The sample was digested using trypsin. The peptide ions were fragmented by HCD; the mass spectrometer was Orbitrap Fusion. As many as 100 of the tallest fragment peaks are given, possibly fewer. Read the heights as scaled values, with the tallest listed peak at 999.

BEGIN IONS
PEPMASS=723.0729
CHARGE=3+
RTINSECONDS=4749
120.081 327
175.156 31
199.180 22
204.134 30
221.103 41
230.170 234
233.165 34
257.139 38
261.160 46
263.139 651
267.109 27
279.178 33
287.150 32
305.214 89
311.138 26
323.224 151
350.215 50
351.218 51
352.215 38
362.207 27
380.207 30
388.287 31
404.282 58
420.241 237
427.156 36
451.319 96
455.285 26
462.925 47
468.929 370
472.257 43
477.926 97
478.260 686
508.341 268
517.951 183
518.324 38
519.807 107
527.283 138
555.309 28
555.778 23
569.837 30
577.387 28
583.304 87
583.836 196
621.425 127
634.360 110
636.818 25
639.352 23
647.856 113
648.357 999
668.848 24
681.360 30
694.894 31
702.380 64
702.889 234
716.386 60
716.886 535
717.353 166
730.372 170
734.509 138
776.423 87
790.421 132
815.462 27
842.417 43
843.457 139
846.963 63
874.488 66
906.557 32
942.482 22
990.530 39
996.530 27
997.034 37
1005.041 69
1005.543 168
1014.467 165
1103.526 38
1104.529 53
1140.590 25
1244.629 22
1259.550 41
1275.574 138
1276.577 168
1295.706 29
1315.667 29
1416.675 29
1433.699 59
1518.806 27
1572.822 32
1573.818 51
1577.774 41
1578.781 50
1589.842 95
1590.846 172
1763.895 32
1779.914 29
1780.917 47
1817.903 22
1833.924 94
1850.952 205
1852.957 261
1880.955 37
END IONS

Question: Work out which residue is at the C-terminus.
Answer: Lysine, symbol K.

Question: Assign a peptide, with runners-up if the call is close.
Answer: [TMTpro]-DYFLFRDGDILGK[TMTpro]
P(correct): 99%

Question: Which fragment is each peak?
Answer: y1 451.319, y2 508.341, y3 621.425, y4 734.509, y6 906.557, y12 2+ 874.488, b1 420.241, b2 583.304, b3 730.372, b4 843.457, b5 990.530, b9 1433.699, b9 2+ 717.353, b7-NH3 1244.629, b9-NH3 1416.675, a2 555.309, a3 702.380, a4 815.462, immonium F 120.081, cleaved tag 305.214

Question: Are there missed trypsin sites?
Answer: Missed after R6; count 1.

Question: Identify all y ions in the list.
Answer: y1, y2, y3, y4, y6 and y12.

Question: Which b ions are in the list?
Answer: b1, b2, b3, b4, b5 and b9.

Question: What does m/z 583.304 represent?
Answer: For m/z 583.304, the assignment is b2: the first 2 residues (DY), charge 1+.